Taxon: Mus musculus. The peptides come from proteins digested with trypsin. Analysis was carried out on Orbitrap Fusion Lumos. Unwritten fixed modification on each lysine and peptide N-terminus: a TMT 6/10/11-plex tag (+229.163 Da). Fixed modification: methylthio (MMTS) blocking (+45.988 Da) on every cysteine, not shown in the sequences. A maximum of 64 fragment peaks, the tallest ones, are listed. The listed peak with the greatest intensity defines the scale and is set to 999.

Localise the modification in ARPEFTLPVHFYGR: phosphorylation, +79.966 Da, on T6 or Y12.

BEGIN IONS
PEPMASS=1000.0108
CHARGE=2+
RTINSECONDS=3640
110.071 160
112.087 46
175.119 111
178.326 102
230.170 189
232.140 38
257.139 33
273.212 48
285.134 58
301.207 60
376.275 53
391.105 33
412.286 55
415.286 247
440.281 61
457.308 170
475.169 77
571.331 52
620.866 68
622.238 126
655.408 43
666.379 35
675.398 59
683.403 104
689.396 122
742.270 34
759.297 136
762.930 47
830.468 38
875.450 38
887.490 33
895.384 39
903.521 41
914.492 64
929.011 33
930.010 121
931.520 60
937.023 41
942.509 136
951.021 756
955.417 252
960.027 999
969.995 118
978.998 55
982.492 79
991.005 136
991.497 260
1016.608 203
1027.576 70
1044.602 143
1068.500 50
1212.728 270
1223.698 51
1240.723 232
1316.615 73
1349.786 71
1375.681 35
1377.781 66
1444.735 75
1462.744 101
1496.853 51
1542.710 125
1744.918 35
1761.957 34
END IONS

A fit to y7 at 955.417, b7 at 1044.602 and b9 at 1240.723 is obtained with Y12 and not with T6. The modification is located at Y12, i.e. ARPEFTLPVHFY[Phospho]GR.

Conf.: 0.99
Identified fragments: immonium H (110.071), immonium R-NH3 (112.087), y1 (175.119), intact tag (230.170), y2 (232.140), HF-CO internal (257.139), a1 (273.212), HF internal (285.134), b1 (301.207), FY[Phospho] internal (391.105), b2-NH3 (440.281), b2 (457.308), y3 (475.169), b8 2+ (571.331), b9 2+ (620.866), y4 (622.238), a4 (655.408), b4-NH3 (666.379), b4 (683.403), b10 2+ (689.396), y5-NH3 (742.270), y5 (759.297), b11 2+ (762.930), b5 (830.468), a6 (903.521), b6-NH3 (914.492), b6 (931.520), precursor-H3PO4 2+ (951.021), y7 (955.417), precursor-H2O 2+ (991.005), precursor-NH3 2+ (991.497), a7 (1016.608), b7-NH3 (1027.576), b7 (1044.602), y8 (1068.500), a9 (1212.728), b9-NH3 (1223.698), b9 (1240.723), y10 (1316.615), a10 (1349.786), b10 (1377.781), y12 (1542.710)